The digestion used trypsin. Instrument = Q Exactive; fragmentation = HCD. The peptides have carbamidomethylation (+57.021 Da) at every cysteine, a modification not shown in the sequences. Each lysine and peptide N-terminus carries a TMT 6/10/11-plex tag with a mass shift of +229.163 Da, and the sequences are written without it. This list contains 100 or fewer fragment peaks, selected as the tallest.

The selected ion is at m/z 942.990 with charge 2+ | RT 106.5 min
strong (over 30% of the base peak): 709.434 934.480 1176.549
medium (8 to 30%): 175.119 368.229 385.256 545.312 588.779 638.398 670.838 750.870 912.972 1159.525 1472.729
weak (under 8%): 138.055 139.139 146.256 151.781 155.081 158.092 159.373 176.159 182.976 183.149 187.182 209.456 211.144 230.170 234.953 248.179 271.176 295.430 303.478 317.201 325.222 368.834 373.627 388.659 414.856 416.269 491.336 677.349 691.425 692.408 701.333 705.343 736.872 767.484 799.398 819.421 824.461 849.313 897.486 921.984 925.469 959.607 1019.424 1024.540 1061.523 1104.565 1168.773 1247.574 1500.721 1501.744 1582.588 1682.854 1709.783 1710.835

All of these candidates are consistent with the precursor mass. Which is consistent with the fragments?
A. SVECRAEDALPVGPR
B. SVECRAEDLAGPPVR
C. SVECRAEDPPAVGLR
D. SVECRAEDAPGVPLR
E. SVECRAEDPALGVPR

Which one? D, SVECRAEDAPGVPLR. Match counts for b and y ions: 15 for A, 13 for B, 14 for C, 18 for D and 13 for E.

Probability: 99%
What each peak is:
ion	m/z
y1	175.119
y3	385.256
y6	638.398
y7	709.434
y8	824.461
y10	1024.540
y12(2+)	670.838
b1	317.201
b2	416.269
b3	545.312
b4	705.343
b7	1061.523
b8	1176.549
b8(2+)	588.779
b11(2+)	701.333
b12	1500.721
b12(2+)	750.870
b13(2+)	799.398
y1-NH3	158.092
y2-NH3	271.176
y3-NH3	368.229
y7-NH3	692.408
b8-NH3	1159.525
a4	677.349
a12	1472.729
prec-NH3(2+)	934.480
internal-PG	155.081
internal-PL-CO	183.149
internal-PL	211.144
tag ion	230.170